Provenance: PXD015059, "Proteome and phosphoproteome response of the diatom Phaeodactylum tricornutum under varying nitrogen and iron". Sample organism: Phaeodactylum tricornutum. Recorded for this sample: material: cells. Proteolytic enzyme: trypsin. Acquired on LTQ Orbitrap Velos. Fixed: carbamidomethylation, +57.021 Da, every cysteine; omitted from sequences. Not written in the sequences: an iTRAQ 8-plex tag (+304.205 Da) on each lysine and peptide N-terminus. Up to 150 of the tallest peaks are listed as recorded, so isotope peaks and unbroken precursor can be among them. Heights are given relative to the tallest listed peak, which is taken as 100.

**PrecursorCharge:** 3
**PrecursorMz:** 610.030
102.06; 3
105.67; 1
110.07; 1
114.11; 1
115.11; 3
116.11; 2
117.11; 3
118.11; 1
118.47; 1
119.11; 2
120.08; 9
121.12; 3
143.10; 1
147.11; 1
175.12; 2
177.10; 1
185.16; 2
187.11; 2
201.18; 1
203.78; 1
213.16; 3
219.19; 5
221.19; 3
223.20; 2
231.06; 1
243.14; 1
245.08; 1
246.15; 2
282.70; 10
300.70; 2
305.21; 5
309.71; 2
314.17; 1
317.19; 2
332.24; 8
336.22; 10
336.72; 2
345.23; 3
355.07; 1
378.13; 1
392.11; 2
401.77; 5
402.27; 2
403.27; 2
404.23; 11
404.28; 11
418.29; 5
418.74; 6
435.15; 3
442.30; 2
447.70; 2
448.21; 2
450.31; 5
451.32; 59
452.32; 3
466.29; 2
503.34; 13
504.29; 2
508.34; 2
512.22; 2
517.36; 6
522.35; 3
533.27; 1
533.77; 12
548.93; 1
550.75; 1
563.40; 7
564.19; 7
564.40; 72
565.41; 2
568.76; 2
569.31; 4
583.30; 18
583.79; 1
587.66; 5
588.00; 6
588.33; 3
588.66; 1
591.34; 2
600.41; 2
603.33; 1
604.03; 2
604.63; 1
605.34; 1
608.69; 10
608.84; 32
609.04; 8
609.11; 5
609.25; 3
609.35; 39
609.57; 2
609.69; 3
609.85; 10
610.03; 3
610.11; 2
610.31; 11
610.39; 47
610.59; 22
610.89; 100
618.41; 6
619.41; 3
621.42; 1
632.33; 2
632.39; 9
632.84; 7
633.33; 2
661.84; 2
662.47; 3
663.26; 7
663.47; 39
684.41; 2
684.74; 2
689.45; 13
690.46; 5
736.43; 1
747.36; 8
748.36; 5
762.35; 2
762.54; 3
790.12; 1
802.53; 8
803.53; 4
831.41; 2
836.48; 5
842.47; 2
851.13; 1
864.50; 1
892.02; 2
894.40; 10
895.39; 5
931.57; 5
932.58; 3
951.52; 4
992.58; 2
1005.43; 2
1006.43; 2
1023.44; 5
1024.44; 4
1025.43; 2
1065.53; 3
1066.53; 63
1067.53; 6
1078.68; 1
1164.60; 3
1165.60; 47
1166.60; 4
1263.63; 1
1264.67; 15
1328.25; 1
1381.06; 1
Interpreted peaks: 564.40 = y2, 1066.53 = b7, 451.32 = y1, 1165.60 = b8, 663.47 = y3, 1264.67 = b9, 503.34 = b2, 404.28 = b1, 282.70 = y2++, 632.39 = b3, 332.24 = y3++, 1067.53 = b7 isotope, 836.48 = b5, 951.52 = b6, 1166.60 = b8 isotope, 102.06 = imm(E), 115.11 = tag reporter, 117.11 = tag reporter, 762.54 = y4, 452.32 = y1 isotope, 213.16 = int(VL), 121.12 = tag reporter, 116.11 = tag reporter, 185.16 = int(VL-CO), 992.58 = y6, 119.11 = tag reporter, 604.03 = precursor-H2O+++, 314.17 = int(DVV), 231.06 = int(DD), 114.11 = tag reporter, 378.13 = int(FDD), 118.11 = tag reporter
Likeliest peptide: VVEGFDDVVLK
Conf.: 99%
Theoretical neutral mass: 1827.0603 Da
Explained intensity: 38%
Bonds covered: 9 of 10
Organism: Phaeodactylum tricornutum
Measured neutral mass: 1827.068 Da